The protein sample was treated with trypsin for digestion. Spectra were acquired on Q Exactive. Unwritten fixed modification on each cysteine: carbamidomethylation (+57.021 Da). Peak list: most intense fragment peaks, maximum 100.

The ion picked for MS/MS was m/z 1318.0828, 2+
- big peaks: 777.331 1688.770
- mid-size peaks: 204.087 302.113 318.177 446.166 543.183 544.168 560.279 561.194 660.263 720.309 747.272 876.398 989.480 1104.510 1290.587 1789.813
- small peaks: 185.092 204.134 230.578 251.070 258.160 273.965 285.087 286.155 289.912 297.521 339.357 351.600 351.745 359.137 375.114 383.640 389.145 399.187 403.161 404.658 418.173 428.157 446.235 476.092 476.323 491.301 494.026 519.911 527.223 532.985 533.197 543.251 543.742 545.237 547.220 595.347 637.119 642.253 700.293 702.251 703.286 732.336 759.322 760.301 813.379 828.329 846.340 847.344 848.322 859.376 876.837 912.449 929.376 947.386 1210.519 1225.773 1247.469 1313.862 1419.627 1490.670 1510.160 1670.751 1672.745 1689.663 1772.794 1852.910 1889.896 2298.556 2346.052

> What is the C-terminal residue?
Lysine (K).

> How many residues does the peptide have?
Number of residues: 23.

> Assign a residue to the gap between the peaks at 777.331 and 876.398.
Difference 99.067, in line with valine (V) (residue mass 99.068).

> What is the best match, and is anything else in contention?
WDSGDWVTPTAEWDLVGCNQNGK
P(correct): 99%

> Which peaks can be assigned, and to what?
{"204.134": "y2", "318.177": "y3", "446.235": "y4", "560.279": "y5", "720.309": "y6", "777.331": "y7", "876.398": "y8", "989.480": "y9", "1104.510": "y10", "1290.587": "y11", "1419.627": "y12", "1490.670": "y13", "1688.770": "y15", "1789.813": "y16", "302.113": "b2", "389.145": "b3", "446.166": "b4", "561.194": "b5", "747.272": "b6", "846.340": "b7", "947.386": "b8", "543.251": "y5-NH3", "703.286": "y6-NH3", "760.301": "y7-NH3", "859.376": "y8-NH3", "1670.751": "y15-H2O", "1772.794": "y16-NH3", "428.157": "b4-H2O", "543.183": "b5-H2O", "828.329": "b7-H2O", "929.376": "b8-H2O", "418.173": "a4", "533.197": "a5", "258.160": "int WV-CO", "286.155": "int WV", "359.137": "int GDW", "375.114": "int DSGD", "399.187": "int PTAE", "700.293": "int PTAEWD"}

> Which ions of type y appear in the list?
y2, y3, y4, y5, y6, y7, y8, y9, y10, y11, y12, y13, y15 and y16.

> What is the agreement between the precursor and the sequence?
From the calculated m/z, 1318.0795, an error of +2.5 ppm follows.

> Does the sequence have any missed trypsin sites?
No site was missed.